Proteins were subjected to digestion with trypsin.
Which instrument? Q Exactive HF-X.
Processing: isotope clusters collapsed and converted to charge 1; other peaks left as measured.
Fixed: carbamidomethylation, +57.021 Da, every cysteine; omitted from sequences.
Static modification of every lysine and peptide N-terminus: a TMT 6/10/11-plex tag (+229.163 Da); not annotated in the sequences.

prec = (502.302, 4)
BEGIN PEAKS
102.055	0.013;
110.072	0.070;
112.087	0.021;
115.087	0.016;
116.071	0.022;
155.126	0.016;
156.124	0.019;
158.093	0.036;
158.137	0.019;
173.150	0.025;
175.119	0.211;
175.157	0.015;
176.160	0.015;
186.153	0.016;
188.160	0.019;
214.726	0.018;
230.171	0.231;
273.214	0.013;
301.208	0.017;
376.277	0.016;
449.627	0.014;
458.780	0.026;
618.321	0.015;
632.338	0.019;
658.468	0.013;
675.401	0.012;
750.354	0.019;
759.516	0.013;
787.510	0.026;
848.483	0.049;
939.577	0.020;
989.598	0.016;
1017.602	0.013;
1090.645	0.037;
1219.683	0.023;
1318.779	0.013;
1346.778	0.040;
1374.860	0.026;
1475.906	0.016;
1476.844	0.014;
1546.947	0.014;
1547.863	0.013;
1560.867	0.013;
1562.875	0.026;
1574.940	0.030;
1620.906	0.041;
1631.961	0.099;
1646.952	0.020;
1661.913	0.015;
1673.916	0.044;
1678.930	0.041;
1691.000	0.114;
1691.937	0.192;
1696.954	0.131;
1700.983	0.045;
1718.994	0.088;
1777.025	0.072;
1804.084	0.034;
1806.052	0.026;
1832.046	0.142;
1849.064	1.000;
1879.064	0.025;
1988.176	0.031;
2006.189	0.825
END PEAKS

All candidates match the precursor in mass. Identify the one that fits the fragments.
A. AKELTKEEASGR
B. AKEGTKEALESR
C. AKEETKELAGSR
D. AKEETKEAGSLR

Option: D; peptide: AKEETKEAGSLR. b and y ions matched to peaks: 6 for A, 6 for B, 12 for C and 14 for D.

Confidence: 99%
Peak assignments: y1 175.119 | y6 632.338 | y7 989.598 | y8 1090.645 | y9 1219.683 | b1 301.208 | b2 658.468 | b3 787.510 | b4²⁺ 458.780 | b5 1017.602 | b6 1374.860 | b8 1574.940 | b9 1631.961 | b10 1718.994 | y1-NH3 158.093 | b10-H2O 1700.983 | a1 273.214 | a3 759.516 | a8 1546.947 | a10 1691.000 | precursor 2006.189 | imm(E) 102.055 | imm(R-NH3) 112.087 | intact tag 230.171